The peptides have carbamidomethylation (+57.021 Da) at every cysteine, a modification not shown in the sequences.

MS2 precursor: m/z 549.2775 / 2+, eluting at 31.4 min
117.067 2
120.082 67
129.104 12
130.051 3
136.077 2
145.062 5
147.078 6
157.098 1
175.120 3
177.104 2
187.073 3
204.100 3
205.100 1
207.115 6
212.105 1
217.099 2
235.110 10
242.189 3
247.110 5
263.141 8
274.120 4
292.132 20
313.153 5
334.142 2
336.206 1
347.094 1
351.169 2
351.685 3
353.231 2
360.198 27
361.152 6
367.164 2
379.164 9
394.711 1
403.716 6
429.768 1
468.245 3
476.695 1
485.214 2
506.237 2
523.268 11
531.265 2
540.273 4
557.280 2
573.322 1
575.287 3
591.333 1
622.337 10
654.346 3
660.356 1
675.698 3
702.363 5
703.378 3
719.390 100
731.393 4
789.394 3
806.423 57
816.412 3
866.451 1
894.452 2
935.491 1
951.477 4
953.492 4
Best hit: SGFSPVRYGQ [99%]
Modified residues: none
Formula: C49H72N14O15
Precursor error: +9.4 ppm
Protein match: Protein-glutamine gamma-glutamyltransferase E (TGM3, Q08188)
Species: Homo sapiens
Neutral mass: 1096.540 Da
Fragment annotation: 117.067 -> a2 | 120.082 -> immonium F | 130.051 -> y1-NH3 | 136.077 -> immonium Y | 145.062 -> b2 | 147.078 -> y1 | 177.104 -> internal-GF-CO | 187.073 -> y2-NH3 | 204.100 -> y2 | 205.100 -> internal-GF | 207.115 -> internal-FS-CO | 217.099 -> internal-FS-H2O | 235.110 -> internal-FS | 274.120 -> b3-H2O | 292.132 -> b3 | 351.169 -> a4 | 351.685 -> y6-NH3 2+ | 353.231 -> internal-PVR | 360.198 -> y6 2+ | 361.152 -> b4-H2O | 367.164 -> y3 | 379.164 -> b4 | 394.711 -> y7-H2O 2+ | 403.716 -> y7 2+ | 468.245 -> y8-H2O 2+ | 506.237 -> y4-NH3 | 523.268 -> y4 | 540.273 -> parent-H2O 2+ | 557.280 -> b6-H2O | 573.322 -> internal-PVRYG | 575.287 -> b6 | 622.337 -> y5 | 702.363 -> y6-NH3 | 719.390 -> y6 | 731.393 -> b7 | 789.394 -> y7-NH3 | 806.423 -> y7 | 894.452 -> b8 | 935.491 -> y8-H2O | 951.477 -> b9 | 953.492 -> y8

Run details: The biological source of the sample is Homo sapiens. For these spectra the fragmentation method was HCD.